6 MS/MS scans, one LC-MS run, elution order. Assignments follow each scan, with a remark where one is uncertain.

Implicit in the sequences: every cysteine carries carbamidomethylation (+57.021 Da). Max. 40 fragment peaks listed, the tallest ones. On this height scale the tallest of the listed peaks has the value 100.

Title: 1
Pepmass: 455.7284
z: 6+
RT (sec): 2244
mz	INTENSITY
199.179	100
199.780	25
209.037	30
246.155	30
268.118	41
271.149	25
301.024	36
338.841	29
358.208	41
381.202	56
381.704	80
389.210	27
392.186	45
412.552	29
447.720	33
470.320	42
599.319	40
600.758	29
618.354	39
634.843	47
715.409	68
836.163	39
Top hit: IIVDTYGGHGSHGGGAFSGKDPTKVDR with an M+1 precursor
Confidence in the match: weak
Also possible: -
Peak assignments: 199.179 -> a2, 358.208 -> y6 2+, 389.210 -> y3, 618.354 -> y5, 715.409 -> y6

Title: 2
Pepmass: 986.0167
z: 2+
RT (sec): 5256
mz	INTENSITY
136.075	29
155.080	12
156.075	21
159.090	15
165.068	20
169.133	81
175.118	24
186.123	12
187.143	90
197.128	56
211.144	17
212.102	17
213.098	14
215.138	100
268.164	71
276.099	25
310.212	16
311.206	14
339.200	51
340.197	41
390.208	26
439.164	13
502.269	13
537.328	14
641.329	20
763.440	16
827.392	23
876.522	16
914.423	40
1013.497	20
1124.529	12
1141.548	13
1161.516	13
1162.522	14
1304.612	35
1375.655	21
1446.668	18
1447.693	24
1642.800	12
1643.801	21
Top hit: TLLPVAAYQVSGEYSMIK with an M+1 precursor
Confidence in the match: very strong
Also possible: -
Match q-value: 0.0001 | Source protein: Delta-aminolevulinic acid dehydratase (hemB, A0A0K2GB49) | Residues whose order the peaks leave open: T1-L2, P4-A6, G12-E13, Y14-K18
Peak assignments: 136.075 -> imm(Y), 187.143 -> a2, 197.128 -> b2-H2O, 211.144 -> int LP, 215.138 -> b2, 268.164 -> int PVA, 310.212 -> b3-H2O, 339.200 -> int PVAA, 641.329 -> y5, 827.392 -> y7, 914.423 -> y8, 1013.497 -> y9, 1124.529 -> y10-NH3, 1141.548 -> y10, 1304.612 -> y11, 1375.655 -> y12, 1642.800 -> y15, 1643.801 -> y15 13C

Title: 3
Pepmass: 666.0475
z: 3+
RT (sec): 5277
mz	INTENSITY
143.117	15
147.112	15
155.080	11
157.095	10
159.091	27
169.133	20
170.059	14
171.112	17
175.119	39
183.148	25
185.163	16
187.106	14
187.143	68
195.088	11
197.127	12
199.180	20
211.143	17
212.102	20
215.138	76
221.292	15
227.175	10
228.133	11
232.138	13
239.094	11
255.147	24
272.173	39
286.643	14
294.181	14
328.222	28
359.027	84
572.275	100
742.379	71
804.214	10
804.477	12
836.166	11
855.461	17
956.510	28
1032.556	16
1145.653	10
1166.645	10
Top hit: TLIIATGASPITLGLPNEGR with an M+2 precursor
Confidence in the match: strong
Also possible: -
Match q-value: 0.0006 | Source protein: Thioredoxin reductase (trxB, A0A0K2G8Z8) | Residues whose order the peaks leave open: T1-L2, I4-S9, P10-I11, G14-L15, P16-E18
Peak assignments: 143.117 -> int LG-CO, 171.112 -> int LG, 175.119 -> y1, 183.148 -> int PI-CO, 187.143 -> a2, 197.127 -> b2-H2O, 199.180 -> int LI-CO, 211.143 -> int PI, 212.102 -> int PN, 215.138 -> b2, 227.175 -> int LI, 232.138 -> y2, 286.643 -> y5 2+, 328.222 -> b3, 572.275 -> y5, 742.379 -> y7, 855.461 -> y8, 956.510 -> y9, 1166.645 -> y11

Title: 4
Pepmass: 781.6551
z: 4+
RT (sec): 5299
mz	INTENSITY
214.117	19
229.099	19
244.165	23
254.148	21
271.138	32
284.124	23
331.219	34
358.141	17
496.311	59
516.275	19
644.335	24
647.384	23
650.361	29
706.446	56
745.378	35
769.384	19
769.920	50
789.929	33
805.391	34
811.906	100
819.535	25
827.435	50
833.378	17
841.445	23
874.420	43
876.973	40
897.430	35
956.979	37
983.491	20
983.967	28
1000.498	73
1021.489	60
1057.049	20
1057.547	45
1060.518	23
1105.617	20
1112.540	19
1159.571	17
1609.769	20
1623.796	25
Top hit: AQAVQAEAAGILSCVDMNPILLKPEGDRR with an M+1 precursor
Confidence in the match: strong
Also possible: -
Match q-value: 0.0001 | Source protein: Cobyric acid synthase (cobQ, A0A0K2GAR5) | Residues whose order the peaks leave open: A1-A3, V4-A8, A9-G10, M17-N18, P19-D27
Peak assignments: 271.138 -> b3, 284.124 -> int PEG, 331.219 -> y2, 647.384 -> y11 2+, 769.384 -> b8, 769.920 -> y13 2+, 827.435 -> y14 2+, 876.973 -> y15 2+, 897.430 -> b10, 956.979 -> y16 2+, 983.491 -> b28 3+, 1000.498 -> y17 2+, 1057.049 -> y18 2+, 1057.547 -> y18 2+ 13C, 1105.617 -> b12-H2O

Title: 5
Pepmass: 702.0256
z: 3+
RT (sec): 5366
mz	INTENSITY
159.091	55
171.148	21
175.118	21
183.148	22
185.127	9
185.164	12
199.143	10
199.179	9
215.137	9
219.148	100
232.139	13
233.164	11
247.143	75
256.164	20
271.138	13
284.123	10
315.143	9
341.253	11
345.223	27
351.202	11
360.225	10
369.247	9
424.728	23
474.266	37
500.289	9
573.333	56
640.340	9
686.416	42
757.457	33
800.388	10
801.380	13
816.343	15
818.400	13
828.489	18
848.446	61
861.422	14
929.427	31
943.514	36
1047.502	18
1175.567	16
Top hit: VVGLMSGTSGDGVDAALVEIGR with an M+1 precursor
Confidence in the match: very strong
Also possible: -
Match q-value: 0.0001 | Source protein: Anhydro-N-acetylmuramic acid kinase (anmK, A0A0K2G7A3) | Residues whose order the peaks leave open: S6-V13
Peak assignments: 171.148 -> a2, 175.118 -> y1, 199.143 -> b2, 232.139 -> y2, 256.164 -> b3, 341.253 -> a4, 345.223 -> y3, 369.247 -> b4, 474.266 -> y4, 500.289 -> b5, 573.333 -> y5, 686.416 -> y6, 757.457 -> y7, 828.489 -> y8, 943.514 -> y9

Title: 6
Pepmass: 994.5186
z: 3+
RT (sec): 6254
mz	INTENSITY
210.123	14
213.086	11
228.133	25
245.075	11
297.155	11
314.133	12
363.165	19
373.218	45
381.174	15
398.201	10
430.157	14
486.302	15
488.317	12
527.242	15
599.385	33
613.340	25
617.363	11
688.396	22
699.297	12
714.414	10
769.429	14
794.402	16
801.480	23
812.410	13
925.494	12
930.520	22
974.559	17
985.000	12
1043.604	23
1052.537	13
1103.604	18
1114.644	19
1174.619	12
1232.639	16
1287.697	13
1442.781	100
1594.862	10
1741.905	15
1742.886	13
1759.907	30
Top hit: LGVQADDLLVSQPDTGEQALEIAETLVR with an M+1 precursor
Confidence in the match: strong
Also possible: -
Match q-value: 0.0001 | Source protein: Protein RecA (recA, A0A0K2GE94) | Residues whose order the peaks leave open: L1-L8, V10-Q18, T25-R28
Peak assignments: 314.133 -> int PDT, 430.157 -> int QADD, 488.317 -> y4, 613.340 -> y11-NH3 2+, 617.363 -> y5, 688.396 -> y6, 794.402 -> b8-H2O, 801.480 -> y7, 812.410 -> b8, 925.494 -> b9, 930.520 -> y8, 1043.604 -> y9, 1114.644 -> y10

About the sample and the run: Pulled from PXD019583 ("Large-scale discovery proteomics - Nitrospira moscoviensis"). In terms of species, the sample is from Nitrospira moscoviensis. The sample: run type: fraction series; strain: M-1; genome: NZ_CP011801.1; material: cells; medium: NOB mineral salts medium with nitrite; setting: membrane bioreactor, steady state; extract: soluble protein fraction, high pH reversed-phase fractionated; fraction: high pH fraction 6. Digested with trypsin. Instrument | Q Exactive.